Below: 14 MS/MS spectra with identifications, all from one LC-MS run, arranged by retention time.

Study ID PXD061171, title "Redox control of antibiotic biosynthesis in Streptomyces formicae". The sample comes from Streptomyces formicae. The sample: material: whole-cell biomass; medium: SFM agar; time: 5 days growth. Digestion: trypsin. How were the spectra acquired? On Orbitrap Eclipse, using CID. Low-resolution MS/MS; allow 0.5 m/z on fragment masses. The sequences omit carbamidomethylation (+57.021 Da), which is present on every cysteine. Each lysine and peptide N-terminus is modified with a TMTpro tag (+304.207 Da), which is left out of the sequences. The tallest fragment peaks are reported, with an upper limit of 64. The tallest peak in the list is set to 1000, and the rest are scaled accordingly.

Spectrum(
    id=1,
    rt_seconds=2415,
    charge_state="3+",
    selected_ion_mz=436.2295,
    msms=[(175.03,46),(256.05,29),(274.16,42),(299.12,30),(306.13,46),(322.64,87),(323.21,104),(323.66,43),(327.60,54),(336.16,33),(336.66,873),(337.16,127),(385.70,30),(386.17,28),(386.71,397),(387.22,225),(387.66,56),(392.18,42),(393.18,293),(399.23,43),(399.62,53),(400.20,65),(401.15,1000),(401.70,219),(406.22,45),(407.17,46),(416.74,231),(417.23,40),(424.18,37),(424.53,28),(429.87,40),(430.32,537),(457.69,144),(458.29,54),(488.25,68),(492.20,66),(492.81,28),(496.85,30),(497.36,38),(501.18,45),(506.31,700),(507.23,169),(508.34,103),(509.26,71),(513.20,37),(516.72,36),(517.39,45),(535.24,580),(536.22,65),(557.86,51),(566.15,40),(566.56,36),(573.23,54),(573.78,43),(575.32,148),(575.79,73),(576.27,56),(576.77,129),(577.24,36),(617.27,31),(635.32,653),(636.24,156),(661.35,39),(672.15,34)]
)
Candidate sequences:
1) TEHELSMR, 99%
Calculated monoisotopic mass: 1305.6672 Da
Error: -0.4 ppm
Backbone bonds with an ion: 7 of 7
Organism: Streptomyces formicae
Ions assigned:
175.03,y(1)
306.13,y(2)
336.66,b(3)^2
386.71,y(6)^2
393.18,y(3)
401.15,b(4)^2
406.22,b(1)
430.32,p-H2O^3
457.69,b(5)^2
506.31,y(4)
535.24,b(2)
536.22,b(2) isotope
635.32,y(5)
636.24,y(5) isotope

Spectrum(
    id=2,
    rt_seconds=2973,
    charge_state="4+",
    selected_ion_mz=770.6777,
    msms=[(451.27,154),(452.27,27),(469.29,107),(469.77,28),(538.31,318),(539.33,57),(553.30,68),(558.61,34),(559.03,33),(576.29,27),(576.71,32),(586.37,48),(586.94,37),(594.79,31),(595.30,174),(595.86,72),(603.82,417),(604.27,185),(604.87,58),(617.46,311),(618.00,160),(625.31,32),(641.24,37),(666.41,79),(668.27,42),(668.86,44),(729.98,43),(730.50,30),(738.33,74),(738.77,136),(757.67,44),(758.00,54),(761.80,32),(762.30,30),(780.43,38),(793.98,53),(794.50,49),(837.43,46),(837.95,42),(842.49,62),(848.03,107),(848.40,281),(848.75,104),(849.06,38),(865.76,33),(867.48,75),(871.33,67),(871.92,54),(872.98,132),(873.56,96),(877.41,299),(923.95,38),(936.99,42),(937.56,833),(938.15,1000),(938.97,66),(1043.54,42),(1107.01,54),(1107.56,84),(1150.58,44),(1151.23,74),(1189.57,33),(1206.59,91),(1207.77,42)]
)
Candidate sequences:
1) SKLPAQPQQSAEPNQSNQSK, 99%
Calculated monoisotopic mass: 3078.6880 Da
Error: -2.0 ppm
Backbone bonds with an ion: 11 of 19
Organism: Streptomyces formicae
Ions assigned:
451.27,y(1)
452.27,y(1) isotope
469.29,b(3)^2
538.31,y(2)
539.33,y(2) isotope
603.82,y(8)^2
617.46,b(6)^2
666.41,y(3)
780.43,y(4)
793.98,b(9)^2
837.43,b(10)^2
867.48,y(5)
872.98,b(11)^2
923.95,y(14)^2
937.56,b(3) or b(12)^2
1107.56,b(15)^2
1150.58,b(16)^2
1189.57,y(8)-NH3
1206.59,y(8)

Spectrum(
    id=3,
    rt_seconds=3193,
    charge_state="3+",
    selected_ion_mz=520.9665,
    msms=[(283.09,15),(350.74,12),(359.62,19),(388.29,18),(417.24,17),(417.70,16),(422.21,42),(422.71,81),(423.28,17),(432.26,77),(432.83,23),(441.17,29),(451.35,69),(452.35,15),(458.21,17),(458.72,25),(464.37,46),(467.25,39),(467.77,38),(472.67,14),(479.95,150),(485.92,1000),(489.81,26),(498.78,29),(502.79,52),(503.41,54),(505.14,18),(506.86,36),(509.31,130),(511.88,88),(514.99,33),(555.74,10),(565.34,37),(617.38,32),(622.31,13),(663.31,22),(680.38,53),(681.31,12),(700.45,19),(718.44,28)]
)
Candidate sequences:
1) AIQTYDNK, 90%
Calculated monoisotopic mass: 1559.8805 Da
Error: -1.8 ppm
Backbone bonds with an ion: 5 of 7
Ions assigned:
422.71,y(4)^2
432.26,b(5)-H2O^2
451.35,y(1)
452.35,y(1) isotope
498.78,b(6)^2
565.34,y(2)
617.38,b(3)
663.31,y(3)-NH3
680.38,y(3)
681.31,y(3) isotope
718.44,b(4)

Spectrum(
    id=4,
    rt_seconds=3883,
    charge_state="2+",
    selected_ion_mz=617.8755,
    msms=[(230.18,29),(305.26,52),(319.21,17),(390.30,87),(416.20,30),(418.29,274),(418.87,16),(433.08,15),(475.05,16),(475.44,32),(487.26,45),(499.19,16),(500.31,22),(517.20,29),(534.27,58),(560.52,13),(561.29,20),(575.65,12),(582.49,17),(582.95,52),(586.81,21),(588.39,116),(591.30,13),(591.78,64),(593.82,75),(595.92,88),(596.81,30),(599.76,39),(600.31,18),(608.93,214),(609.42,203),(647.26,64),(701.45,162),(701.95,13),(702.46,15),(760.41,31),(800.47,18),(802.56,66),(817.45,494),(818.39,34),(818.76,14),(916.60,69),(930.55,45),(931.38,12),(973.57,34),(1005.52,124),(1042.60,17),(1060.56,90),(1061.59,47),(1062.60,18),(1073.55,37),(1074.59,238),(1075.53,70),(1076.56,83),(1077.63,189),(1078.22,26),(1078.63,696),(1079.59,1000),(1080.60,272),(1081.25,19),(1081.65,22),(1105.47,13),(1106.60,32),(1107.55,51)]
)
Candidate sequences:
1) IGLITNGSR, 99%
Calculated monoisotopic mass: 1233.7366 Da
Error: -0.1 ppm
Backbone bonds with an ion: 8 of 8
Organism: Streptomyces formicae
Ions assigned:
319.21,y(3)
390.30,a(1)
416.20,y(4)-NH3
418.29,b(1)
475.44,b(2)
517.20,y(5)-NH3
534.27,y(5)
588.39,b(3)
608.93,p-H2O^2
647.26,y(6)
701.45,b(4)
760.41,y(7)
802.56,b(5)
817.45,y(8)
818.39,y(8) isotope
916.60,b(6)
973.57,b(7)
1060.56,b(8)
1061.59,b(8) isotope

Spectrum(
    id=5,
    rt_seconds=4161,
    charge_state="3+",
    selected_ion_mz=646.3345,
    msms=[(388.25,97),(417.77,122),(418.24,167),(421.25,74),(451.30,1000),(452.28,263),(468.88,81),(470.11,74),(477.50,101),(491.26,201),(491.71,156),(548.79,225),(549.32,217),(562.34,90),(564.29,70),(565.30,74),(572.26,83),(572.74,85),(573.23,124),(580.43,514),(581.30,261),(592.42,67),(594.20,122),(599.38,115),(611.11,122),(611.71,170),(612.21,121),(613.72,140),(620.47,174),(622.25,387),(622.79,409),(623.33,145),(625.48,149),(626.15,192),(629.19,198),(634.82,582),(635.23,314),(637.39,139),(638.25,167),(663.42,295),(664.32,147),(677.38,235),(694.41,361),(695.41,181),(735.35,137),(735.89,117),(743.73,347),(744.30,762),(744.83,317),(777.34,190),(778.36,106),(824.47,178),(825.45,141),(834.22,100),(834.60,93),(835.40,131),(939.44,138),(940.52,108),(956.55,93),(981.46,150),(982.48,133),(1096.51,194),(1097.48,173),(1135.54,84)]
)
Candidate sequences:
1) GDSVNGFDFNEK, 99%
Calculated monoisotopic mass: 1935.9824 Da
Error: -0.4 ppm
Backbone bonds with an ion: 9 of 11
Organism: Streptomyces formicae
Ions assigned:
417.77,b(6)^2
421.25,y(4)^2
451.30,y(1)
452.28,y(1) isotope
491.26,b(7)^2
548.79,b(8)^2
562.34,y(2)-H2O
564.29,b(3)
580.43,y(2)
581.30,y(2) isotope
622.79,b(9)^2
663.42,b(4)
664.32,b(4) isotope
677.38,y(3)-NH3
694.41,y(3)
695.41,y(3) isotope
744.30,b(11)^2
777.34,b(5)
778.36,b(5) isotope
824.47,y(4)-NH3
939.44,y(5)-NH3
956.55,y(5)
981.46,b(7)
1096.51,b(8)

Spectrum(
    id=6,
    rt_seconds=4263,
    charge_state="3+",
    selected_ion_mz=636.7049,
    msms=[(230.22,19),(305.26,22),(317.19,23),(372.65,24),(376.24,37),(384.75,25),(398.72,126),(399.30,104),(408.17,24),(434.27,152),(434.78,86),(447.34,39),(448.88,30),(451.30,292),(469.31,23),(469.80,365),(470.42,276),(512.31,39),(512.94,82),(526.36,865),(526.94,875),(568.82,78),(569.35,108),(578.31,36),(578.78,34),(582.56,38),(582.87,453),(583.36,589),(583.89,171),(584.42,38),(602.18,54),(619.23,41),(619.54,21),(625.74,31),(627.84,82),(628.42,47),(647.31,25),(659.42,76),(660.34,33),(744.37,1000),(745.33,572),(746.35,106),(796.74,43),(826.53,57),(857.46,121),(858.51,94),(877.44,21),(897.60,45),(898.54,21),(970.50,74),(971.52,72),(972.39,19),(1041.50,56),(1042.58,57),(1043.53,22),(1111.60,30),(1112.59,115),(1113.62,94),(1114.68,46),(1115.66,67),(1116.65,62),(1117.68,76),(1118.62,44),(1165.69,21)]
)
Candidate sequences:
1) QLLHAALIPSGADAAR, 99%
Calculated monoisotopic mass: 1907.0913 Da
Error: +0.8 ppm
Backbone bonds with an ion: 8 of 15
Organism: Streptomyces formicae
Ions assigned:
317.19,y(3)
372.65,y(8)^2
398.72,b(4)^2
434.27,b(5)^2
469.80,b(6)^2
526.36,b(7)^2
583.36,b(8)^2
647.31,y(7)
659.42,b(3)
660.34,b(3) isotope
744.37,y(8)
745.33,y(8) isotope
857.46,y(9)
970.50,y(10)
1041.50,y(11)
1112.59,y(12)
1113.62,y(12) isotope

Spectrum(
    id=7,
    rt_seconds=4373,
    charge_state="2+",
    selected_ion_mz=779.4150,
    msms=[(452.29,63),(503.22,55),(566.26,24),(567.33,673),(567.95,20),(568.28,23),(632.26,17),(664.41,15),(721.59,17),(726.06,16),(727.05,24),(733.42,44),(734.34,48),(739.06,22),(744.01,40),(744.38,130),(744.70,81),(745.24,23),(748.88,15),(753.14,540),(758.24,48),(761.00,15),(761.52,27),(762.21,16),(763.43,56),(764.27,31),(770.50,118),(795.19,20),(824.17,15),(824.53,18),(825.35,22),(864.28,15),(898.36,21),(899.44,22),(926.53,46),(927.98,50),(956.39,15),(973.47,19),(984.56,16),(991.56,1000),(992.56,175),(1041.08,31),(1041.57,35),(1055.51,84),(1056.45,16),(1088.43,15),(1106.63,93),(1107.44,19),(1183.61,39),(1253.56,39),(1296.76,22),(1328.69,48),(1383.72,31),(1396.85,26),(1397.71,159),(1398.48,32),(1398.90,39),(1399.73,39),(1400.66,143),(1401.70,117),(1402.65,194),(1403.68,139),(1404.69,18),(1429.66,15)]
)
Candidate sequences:
1) FDPVYEQISR, 99%
Calculated monoisotopic mass: 1556.8159 Da
Error: -0.3 ppm
Backbone bonds with an ion: 9 of 9
Organism: Streptomyces formicae
Ions assigned:
452.29,b(1)
503.22,y(4)
567.33,b(2)
664.41,b(3)
763.43,b(4)
764.27,b(4) isotope
770.50,p-H2O^2
926.53,b(5)
991.56,y(8)
992.56,y(8) isotope
1055.51,b(6)
1056.45,b(6) isotope
1106.63,y(9)
1107.44,y(9) isotope
1183.61,b(7)
1296.76,b(8)
1383.72,b(9)

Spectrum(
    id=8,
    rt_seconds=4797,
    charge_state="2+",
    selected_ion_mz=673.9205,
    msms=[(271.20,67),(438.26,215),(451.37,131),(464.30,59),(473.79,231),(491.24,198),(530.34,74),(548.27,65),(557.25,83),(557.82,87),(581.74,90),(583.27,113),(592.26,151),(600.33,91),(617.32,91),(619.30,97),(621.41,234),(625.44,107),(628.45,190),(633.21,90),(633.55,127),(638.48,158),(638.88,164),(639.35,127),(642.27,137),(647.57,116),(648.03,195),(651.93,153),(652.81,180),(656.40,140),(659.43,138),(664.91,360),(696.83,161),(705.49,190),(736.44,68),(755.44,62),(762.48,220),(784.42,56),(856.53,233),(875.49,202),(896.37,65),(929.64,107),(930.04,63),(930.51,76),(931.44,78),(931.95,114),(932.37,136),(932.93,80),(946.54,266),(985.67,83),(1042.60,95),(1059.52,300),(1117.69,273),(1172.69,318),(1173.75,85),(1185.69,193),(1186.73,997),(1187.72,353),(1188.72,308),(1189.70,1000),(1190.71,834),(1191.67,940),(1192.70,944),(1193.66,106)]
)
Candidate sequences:
1) GETIGIALIR, 99%
Calculated monoisotopic mass: 1345.8254 Da
Error: +0.8 ppm
Backbone bonds with an ion: 9 of 9
Organism: Streptomyces formicae
Ions assigned:
271.20,y(2)-NH3
491.24,b(2)
592.26,b(3)
642.27,y(6)
664.91,p-H2O^2
705.49,b(4)
755.44,y(7)
762.48,b(5)
856.53,y(8)
875.49,b(6)
946.54,b(7)
985.67,y(9)
1059.52,b(8)
1172.69,b(9)
1173.75,b(9) isotope

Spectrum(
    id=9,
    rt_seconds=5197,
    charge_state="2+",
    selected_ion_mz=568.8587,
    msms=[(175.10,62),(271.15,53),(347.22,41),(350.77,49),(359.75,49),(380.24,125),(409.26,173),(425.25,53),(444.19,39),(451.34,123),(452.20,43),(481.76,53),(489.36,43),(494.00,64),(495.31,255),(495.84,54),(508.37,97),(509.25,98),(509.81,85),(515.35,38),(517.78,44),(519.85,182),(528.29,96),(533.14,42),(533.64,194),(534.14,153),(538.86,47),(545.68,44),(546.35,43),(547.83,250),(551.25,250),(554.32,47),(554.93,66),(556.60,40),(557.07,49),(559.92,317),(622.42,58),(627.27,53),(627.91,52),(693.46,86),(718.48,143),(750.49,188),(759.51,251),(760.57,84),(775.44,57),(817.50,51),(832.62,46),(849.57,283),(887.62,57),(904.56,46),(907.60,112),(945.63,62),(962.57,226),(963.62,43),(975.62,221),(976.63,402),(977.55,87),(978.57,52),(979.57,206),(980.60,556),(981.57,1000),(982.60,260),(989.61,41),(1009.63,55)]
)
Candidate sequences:
1) GFLAGVLR, 90%
Calculated monoisotopic mass: 1135.7038 Da
Error: -0.9 ppm
Backbone bonds with an ion: 7 of 7
Organism: Streptomyces formicae
Ions assigned:
175.10,y(1)
271.15,y(2)-NH3
444.19,y(4)
509.25,b(2)
515.35,y(5)
559.92,p-H2O^2
622.42,b(3)
693.46,b(4)
750.49,b(5)
775.44,y(7)
849.57,b(6)
962.57,b(7)
963.62,b(7) isotope

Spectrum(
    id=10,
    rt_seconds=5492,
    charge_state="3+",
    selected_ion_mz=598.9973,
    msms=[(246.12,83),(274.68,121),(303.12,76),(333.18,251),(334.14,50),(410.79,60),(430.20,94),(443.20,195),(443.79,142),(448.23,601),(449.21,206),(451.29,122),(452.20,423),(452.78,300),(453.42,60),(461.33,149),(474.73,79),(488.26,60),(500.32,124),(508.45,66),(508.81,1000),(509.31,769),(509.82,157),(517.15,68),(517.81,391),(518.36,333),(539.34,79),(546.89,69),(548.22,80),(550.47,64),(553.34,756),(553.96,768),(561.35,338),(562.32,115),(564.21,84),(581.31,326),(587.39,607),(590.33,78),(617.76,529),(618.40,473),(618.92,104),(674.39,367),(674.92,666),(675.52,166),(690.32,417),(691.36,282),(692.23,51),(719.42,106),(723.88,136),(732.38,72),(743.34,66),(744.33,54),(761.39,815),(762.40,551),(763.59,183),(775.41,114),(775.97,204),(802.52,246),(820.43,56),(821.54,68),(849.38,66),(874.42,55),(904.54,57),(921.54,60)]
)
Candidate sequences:
1) DSVITTLAELDSAR, 99%
Calculated monoisotopic mass: 1793.9695 Da
Error: +0.3 ppm
Backbone bonds with an ion: 9 of 13
Organism: Streptomyces formicae
Ions assigned:
246.12,y(2)
333.18,y(3)
430.20,y(4)-H2O
448.23,y(4)
449.21,y(4) isotope
488.26,y(9)^2
508.81,b(7)-H2O^2
517.81,b(7)^2
553.34,b(8)^2
561.35,y(5)
562.32,y(5) isotope
617.76,b(9)^2
674.39,b(10)^2
690.32,y(6)
719.42,b(4)
743.34,y(7)-H2O
761.39,y(7)
775.41,b(12)^2
820.43,b(5)
874.42,y(8)
921.54,b(6)

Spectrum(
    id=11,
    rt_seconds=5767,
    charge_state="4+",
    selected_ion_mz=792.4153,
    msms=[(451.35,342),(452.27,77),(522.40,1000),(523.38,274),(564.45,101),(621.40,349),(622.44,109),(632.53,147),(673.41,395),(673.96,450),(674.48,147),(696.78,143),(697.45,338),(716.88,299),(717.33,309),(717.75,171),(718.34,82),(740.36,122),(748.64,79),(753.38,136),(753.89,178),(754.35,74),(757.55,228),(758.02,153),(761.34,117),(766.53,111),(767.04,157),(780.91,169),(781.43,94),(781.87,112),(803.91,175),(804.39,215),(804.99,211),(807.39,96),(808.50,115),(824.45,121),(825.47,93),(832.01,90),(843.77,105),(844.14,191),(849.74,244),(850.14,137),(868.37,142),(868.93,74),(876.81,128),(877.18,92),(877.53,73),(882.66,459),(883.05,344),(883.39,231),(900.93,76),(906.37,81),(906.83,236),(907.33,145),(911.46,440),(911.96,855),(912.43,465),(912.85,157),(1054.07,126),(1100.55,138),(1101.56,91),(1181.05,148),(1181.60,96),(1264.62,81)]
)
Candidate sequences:
1) NLFEYEYELTQSPAGANQWVAK, 90%
Calculated monoisotopic mass: 3165.6268 Da
Error: +1.7 ppm
Backbone bonds with an ion: 9 of 21
Organism: Streptomyces formicae
Ions assigned:
451.35,y(1)
452.27,y(1) isotope
522.40,y(2)
523.38,y(2) isotope
621.40,y(3)
622.44,y(3) isotope
673.41,y(10)^2
717.33,y(11)^2
780.91,y(12)^2
807.39,y(4)
808.50,b(4)
911.46,b(12)^2
1100.55,b(6)
1101.56,b(6) isotope

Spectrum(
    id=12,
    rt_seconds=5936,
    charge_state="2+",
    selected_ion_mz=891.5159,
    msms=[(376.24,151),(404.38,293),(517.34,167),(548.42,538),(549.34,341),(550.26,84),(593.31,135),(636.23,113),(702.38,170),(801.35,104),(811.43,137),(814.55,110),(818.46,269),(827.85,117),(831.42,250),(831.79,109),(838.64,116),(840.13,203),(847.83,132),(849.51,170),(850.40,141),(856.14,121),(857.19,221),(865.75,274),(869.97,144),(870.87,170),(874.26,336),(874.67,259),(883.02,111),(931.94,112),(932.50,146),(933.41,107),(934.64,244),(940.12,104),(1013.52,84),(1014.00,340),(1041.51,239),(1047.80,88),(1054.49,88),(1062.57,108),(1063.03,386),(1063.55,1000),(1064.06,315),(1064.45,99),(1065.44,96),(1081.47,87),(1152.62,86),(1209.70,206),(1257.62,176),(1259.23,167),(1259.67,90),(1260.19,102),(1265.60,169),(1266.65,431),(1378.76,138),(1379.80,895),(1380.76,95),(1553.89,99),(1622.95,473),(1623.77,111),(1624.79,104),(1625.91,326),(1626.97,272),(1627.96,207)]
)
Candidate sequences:
1) VLGGAFPTVFGSIGR, 90%
Calculated monoisotopic mass: 1781.0160 Da
Error: +0.7 ppm
Backbone bonds with an ion: 6 of 14
Organism: Streptomyces formicae
Ions assigned:
376.24,a(1)
404.38,b(1)
517.34,b(2)
636.23,y(6)
702.38,b(5)
818.46,y(8)-H2O
831.42,b(6)-H2O
849.51,b(6)
1047.80,b(8)
1062.57,y(10)-H2O
1063.55,y(10)-NH3
1265.60,y(13)
1378.76,y(14)

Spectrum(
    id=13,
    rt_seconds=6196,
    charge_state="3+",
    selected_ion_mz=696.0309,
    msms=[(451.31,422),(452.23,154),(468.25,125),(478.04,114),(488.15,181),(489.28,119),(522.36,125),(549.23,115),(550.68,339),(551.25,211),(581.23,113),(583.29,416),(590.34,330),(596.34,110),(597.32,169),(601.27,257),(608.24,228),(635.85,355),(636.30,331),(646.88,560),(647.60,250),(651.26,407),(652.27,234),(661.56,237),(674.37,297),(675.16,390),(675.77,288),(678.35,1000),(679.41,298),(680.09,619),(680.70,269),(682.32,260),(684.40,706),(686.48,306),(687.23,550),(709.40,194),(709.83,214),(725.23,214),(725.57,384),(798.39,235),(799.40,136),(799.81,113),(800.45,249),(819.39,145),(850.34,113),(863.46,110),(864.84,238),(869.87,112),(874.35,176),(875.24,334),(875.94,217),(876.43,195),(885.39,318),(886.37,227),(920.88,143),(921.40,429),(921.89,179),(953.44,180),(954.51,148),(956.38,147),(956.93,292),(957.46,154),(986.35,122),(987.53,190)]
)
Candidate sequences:
1) ALSFTEFTSFYELAR, 90%
Calculated monoisotopic mass: 2085.0743 Da
Error: -1.7 ppm
Backbone bonds with an ion: 8 of 14
Ions assigned:
488.15,y(4)
550.68,b(7)^2
601.27,b(8)^2
635.85,b(9)-H2O^2
651.26,y(5)
682.32,y(11)^2
798.39,y(6)
799.81,b(11)^2 or y(13)^2
885.39,y(7)
886.37,y(7) isotope
921.40,b(13)^2
953.44,b(6)
986.35,y(8)

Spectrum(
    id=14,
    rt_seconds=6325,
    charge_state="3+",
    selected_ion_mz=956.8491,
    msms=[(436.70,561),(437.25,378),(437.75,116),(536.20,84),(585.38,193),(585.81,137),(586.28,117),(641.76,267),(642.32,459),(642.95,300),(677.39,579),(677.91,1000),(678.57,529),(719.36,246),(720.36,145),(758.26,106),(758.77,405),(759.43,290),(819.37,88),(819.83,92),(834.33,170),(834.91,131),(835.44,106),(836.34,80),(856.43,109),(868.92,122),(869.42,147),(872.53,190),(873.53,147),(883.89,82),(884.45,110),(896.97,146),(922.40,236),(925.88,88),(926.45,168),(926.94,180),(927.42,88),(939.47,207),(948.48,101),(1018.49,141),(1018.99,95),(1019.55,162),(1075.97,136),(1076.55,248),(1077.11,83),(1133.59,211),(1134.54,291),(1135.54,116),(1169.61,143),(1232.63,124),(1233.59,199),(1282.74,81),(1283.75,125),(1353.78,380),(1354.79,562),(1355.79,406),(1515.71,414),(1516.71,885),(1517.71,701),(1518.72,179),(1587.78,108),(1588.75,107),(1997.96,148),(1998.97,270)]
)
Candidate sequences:
1) RPGAADPTVLAPWVDALDWTSLGR, 90%
Calculated monoisotopic mass: 2867.5255 Da
Error: +0.0 ppm
Backbone bonds with an ion: 10 of 23
Organism: Streptomyces formicae
Ions assigned:
436.70,b(6)^2
536.20,b(8)^2
585.38,b(9)^2
642.32,b(10)^2
677.39,b(11)^2
719.36,y(6)
720.36,y(6) isotope
758.77,y(13)^2
819.37,b(13)^2
834.33,y(7)
868.92,b(14)^2
872.53,b(6)
926.45,b(15)^2
1018.49,y(9)
1075.97,b(18)^2
1133.59,y(10)
1169.61,b(9)
1232.63,y(11)
1282.74,b(10)
1353.78,b(11)
1515.71,y(13)